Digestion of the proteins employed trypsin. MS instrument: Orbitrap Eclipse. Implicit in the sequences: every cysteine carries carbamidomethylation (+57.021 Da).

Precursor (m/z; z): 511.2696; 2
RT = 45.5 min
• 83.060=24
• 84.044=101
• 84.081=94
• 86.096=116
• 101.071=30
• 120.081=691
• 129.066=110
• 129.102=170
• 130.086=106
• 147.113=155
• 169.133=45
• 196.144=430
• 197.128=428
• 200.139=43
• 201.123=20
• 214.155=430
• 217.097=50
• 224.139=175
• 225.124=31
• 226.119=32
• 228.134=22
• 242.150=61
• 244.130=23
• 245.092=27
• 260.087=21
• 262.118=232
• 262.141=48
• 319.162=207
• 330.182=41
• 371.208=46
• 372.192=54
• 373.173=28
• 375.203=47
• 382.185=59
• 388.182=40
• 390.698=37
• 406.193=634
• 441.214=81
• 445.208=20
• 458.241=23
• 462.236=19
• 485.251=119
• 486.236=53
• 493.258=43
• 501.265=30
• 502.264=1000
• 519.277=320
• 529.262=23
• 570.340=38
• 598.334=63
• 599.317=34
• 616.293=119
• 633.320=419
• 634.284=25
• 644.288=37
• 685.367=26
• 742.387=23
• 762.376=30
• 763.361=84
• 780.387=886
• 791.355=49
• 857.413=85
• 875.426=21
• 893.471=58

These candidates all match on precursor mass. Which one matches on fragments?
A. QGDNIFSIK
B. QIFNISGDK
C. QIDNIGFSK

B; QIFNISGDK. Matched fragment ions of the b and y series: 3 for A, 11 for B and 6 for C.

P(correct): 0.99
Identified fragments:
mz,ion
84.044,Q-NH3 immonium
84.081,K-NH3 immonium
86.096,L/I immonium
101.071,a1
120.081,F immonium
129.102,y1-H2O
130.086,y1-NH3
147.113,y1
200.139,internal-NI-CO
201.123,internal-IS
214.155,a2
224.139,b2-H2O
225.124,b2-NH3
228.134,internal-NI
242.150,b2
244.130,y2-H2O
260.087,internal-SGD
262.118,internal-FN
262.141,y2
319.162,y3
371.208,b3-H2O
372.192,b3-NH3
373.173,internal-ISGD
375.203,internal-IFN
382.185,y7-NH3++
388.182,y4-H2O
390.698,y7++
406.193,y4
462.236,internal-FNIS
485.251,b4-H2O
486.236,b4-NH3
501.265,y5-H2O
502.264,precursor-H2O++
519.277,y5
598.334,b5-H2O
599.317,b5-NH3
616.293,y6-NH3
633.320,y6
685.367,b6-H2O
742.387,b7-H2O
762.376,y7-H2O
763.361,y7-NH3
780.387,y7
857.413,b8-H2O
875.426,b8
893.471,y8